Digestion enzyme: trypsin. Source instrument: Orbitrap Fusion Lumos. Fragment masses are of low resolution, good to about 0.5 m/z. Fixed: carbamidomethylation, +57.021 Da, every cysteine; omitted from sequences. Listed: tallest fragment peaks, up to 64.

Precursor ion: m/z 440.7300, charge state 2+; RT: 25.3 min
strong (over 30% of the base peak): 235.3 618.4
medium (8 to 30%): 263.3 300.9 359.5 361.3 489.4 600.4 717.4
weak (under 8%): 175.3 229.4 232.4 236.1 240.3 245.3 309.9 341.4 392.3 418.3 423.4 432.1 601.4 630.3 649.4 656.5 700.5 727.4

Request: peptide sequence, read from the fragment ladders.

The uncharged mass of the precursor at m/z 440.7300 (2+) is 879.445 Da.

With water plus a proton (19.018) as the starting point, the y ladder from the C-terminus reads:
y1 175.3: +156.3 = R
y2 232.4: +57.1 = G
y3 361.3: +128.9 = E
y4 489.4: +128.1 = K/Q
y5 618.4: +129.0 = E
y6 717.4: +99.0 = V
What remains between the final y ion and the whole peptide (MH+)? 163.1 = Y

b series, reading in from the N-terminus, initial value a proton (1.007):
b2 263.3: +262.3 = possibly D + F, or D + M(+15.99), or M + M, or V + Y
b? 649.4: +386.1 = unidentified residues
How far from the last b ion to MH+ minus water? 213.0 = possibly G + R, or N + V

Matched to YVEKEGR, 879.445 Da calc. Caveat: nothing in these steps tells K from Q.

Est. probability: 99%
Assignments:
m/z 175.3: y(1)
m/z 232.4: y(2)
m/z 361.3: y(3)
m/z 489.4: y(4)
m/z 618.4: y(5)
m/z 309.9: y(5)++
m/z 717.4: y(6)
m/z 359.5: y(6)++
m/z 263.3: b(2)
m/z 649.4: b(5)
m/z 600.4: y(5)-H2O
m/z 300.9: y(5)-H2O++
m/z 235.3: a(2)
m/z 432.1: prec-H2O++